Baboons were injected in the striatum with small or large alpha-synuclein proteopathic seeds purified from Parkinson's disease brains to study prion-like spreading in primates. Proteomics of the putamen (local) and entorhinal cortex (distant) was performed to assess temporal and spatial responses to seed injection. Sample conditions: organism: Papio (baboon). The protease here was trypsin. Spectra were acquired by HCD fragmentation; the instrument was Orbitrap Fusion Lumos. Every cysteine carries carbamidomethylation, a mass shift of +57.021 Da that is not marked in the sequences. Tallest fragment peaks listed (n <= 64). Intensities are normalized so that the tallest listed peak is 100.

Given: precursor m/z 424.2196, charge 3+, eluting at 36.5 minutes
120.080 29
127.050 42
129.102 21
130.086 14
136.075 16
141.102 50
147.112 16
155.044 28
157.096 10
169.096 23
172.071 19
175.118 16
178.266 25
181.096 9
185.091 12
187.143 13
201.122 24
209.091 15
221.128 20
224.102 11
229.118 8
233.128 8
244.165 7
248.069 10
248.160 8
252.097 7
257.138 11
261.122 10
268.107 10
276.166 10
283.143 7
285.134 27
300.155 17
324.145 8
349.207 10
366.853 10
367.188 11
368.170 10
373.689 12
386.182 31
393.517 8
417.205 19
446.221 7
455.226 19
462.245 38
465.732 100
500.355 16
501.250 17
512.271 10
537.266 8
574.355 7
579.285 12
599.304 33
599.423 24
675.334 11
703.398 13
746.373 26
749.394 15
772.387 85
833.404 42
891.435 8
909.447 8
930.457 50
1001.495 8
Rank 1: ITFHPYYTTK - near certain, 99%
Formula: C62H87N13O16 | Calculated monoisotopic mass: 1269.6394 Da | Mass error: -1.9 ppm | Explained intensity: 27% | Backbone bonds with an ion: 8 of 9 | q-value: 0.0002 | Protein match: Cytochrome b (cytb, A0A1W2KER5) | Location: 218-227 | Precursor neutral mass: 1269.637 Da | Order taken from the database: T2-F3
What each peak is: [(120.08, "immonium F"), (129.10, "y(1)-H2O"), (130.09, "y(1)-NH3"), (136.08, "immonium Y"), (147.11, "y(1)"), (187.14, "a(2)"), (248.16, "y(2)"), (349.21, "y(3)"), (368.17, "TFH-H2O internal"), (386.18, "TFH internal"), (446.22, "y(7)-H2O++"), (455.23, "y(7)++"), (512.27, "y(4)"), (579.29, "y(9)++"), (675.33, "y(5)"), (772.39, "y(6)"), (891.44, "y(7)-H2O"), (909.45, "y(7)")]
Likely interfering peptide: GNPAPSFHWTR, charge 3, m/z 423.87; its peaks: b(2) 172.07, y(1) 175.12, y(2) 276.17, y(3) 462.25, y(4) 599.30, y(5) 746.37, y(6) 833.40, y(7) 930.46, y(8) 1001.50